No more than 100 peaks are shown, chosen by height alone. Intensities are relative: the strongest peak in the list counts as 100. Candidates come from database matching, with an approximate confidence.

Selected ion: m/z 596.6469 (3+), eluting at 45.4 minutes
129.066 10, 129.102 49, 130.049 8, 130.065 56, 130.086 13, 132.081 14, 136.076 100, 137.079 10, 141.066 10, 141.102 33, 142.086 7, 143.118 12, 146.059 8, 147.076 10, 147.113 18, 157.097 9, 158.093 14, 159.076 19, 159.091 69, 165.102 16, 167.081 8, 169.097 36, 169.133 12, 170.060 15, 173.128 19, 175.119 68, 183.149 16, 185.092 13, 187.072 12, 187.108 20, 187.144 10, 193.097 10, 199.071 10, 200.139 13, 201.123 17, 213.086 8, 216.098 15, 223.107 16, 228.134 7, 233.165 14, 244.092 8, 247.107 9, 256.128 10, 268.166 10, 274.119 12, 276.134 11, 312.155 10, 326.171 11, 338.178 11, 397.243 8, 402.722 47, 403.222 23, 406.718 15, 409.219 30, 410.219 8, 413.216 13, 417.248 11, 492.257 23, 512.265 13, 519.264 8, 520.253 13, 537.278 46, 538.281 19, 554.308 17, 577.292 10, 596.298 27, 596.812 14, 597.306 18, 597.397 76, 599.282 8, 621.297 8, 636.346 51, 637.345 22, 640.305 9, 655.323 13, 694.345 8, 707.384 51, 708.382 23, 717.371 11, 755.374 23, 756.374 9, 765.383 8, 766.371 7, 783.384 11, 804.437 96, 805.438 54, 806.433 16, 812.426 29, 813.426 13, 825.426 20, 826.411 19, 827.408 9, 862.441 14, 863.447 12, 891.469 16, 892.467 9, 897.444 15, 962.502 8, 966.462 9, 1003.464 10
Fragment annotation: 175.119 [y1] | 409.219 [y3] | 537.278 [y4] | 636.346 [y5] | 707.384 [y6] | 804.437 [y7] | 402.722 [y7++] | 891.469 [y8] | 962.502 [y9] | 397.243 [b3] | 755.374 [b6] | 826.411 [b7] | 897.444 [b8] | 158.093 [y1-NH3] | 519.264 [y4-H2O] | 520.253 [y4-NH3] | 966.462 [b9-H2O] | 256.128 [ASP internal] | 268.166 [PAV internal] | 326.171 [PID internal] | 640.305 [PIDWGA internal] | 159.091 [imm. W] | 403.222 [y7++ isotope] | 410.219 [y3 isotope] | 538.281 [y4 isotope] | 637.345 [y5 isotope] | 708.382 [y6 isotope] | 756.374 [b6 isotope] | 805.438 [y7 isotope] | 806.433 [y7 2nd isotope] | 827.408 [b7 isotope] | 892.467 [y8 isotope]
Shortlist:
* K[Carboxymethyl]PIDWGAASPAVQSFR (0.70)
Precursor neutral mass: 1786.919 Da

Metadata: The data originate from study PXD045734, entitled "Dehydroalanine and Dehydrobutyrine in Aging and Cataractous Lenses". Material from Homo sapiens was analysed. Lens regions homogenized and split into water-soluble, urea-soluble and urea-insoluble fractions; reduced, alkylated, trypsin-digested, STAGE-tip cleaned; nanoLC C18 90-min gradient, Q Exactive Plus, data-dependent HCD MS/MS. Recorded for this sample: material: lens fiber cells; extract: urea-insoluble fraction; lens region: inner nucleus. The digestion used trypsin. Tandem mass spectra were obtained by HCD.